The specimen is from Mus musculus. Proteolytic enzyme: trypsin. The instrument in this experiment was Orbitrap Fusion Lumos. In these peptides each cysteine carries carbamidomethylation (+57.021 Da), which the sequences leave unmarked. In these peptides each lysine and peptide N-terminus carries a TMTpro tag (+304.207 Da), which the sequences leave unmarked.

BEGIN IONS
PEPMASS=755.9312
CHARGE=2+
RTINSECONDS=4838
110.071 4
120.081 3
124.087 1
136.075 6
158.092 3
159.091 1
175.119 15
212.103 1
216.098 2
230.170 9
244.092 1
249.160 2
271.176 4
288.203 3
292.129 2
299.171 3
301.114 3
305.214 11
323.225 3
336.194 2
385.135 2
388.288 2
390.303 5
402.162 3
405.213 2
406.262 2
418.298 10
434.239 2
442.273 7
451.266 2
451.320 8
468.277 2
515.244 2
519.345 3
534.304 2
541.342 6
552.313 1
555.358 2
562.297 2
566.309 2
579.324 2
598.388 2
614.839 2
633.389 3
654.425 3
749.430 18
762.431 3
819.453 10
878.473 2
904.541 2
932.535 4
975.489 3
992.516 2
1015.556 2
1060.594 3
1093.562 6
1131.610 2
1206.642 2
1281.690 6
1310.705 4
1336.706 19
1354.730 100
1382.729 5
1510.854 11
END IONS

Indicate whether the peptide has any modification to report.
None.

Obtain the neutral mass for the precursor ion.
1509.848 Da, calculated as (m/z − 1.00728) × 2.

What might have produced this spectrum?
LTNEGIQYLR
Confidence: almost certain

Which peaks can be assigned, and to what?
136.075 is immonium Y, 158.092 is y(1)-NH3, 175.119 is y(1), 271.176 is y(2)-NH3, 288.203 is y(2), 299.171 is internal GIQ, 301.114 is internal NEG, 305.214 is cleaved tag, 390.303 is a(1), 402.162 is internal TNEG, 405.213 is internal IQY, 418.298 is b(1), 434.239 is y(3)-NH3, 451.266 is y(3), 519.345 is b(2), 562.297 is y(4)-NH3, 579.324 is y(4), 633.389 is b(3), 749.430 is y(6), 762.431 is b(4), 819.453 is b(5), 878.473 is y(7), 904.541 is a(6), 932.535 is b(6), 975.489 is y(8)-NH3, 992.516 is y(8), 1060.594 is b(7), 1093.562 is y(9), 1510.854 is precursor

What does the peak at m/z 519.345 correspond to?
Peak m/z 519.345 -> b(2): the first 2 residues (LT), charge 1+.

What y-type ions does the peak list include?
y1, y2, y3, y4, y6, y7, y8 and y9.

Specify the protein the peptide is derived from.
Small ribosomal subunit protein eS10 (Rps10, P63325), residues 71 to 80 (not unique: other genes encoding it, 1).

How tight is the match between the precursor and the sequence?
The calculated m/z comes out at 755.9311, for an error of +0.2 ppm.